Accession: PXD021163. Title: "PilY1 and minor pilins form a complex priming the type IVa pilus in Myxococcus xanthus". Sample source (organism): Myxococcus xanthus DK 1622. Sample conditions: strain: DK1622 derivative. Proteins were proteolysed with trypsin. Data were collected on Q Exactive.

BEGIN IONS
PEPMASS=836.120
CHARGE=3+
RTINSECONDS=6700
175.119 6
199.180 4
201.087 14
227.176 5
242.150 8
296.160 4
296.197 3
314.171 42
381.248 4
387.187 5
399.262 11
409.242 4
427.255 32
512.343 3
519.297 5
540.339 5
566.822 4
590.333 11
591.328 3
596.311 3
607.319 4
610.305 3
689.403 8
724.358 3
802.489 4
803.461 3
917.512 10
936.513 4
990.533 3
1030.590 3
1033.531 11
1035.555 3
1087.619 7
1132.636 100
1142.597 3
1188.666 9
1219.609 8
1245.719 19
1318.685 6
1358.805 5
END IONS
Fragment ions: 519.30 -> y4, 590.33 -> y5 +A, 689.40 -> y6 +V, 802.49 -> y7 +L, 917.51 -> y8 +D, 1030.59 -> y9 +L, 1087.62 -> y10 +G, 1188.67 -> y11 +T, 242.15 -> b2 +LQ, 607.32 -> b5 +VEH, 1033.53 -> b9, 1219.61 -> b10 +W, 610.31 -> b10++, 1318.69 -> b11 +V, 387.19 -> internal-TGLD
Putative peptide: LQVEHPVTEWVTGLDLVAMQIK
Confidence in the match: 99%
Lower-ranked matches: none in contention
PTMs: none
Formula: C114H184N28O33S
Calculated mass: 2505.3301 Da
Matched intensity: 26%
Cleavages seen: 12 of 21
Organism: Myxococcus xanthus
Observed mass: 2505.338 Da
Order taken from the database: L1-Q2, V3-H5, P6-E9, M19-K22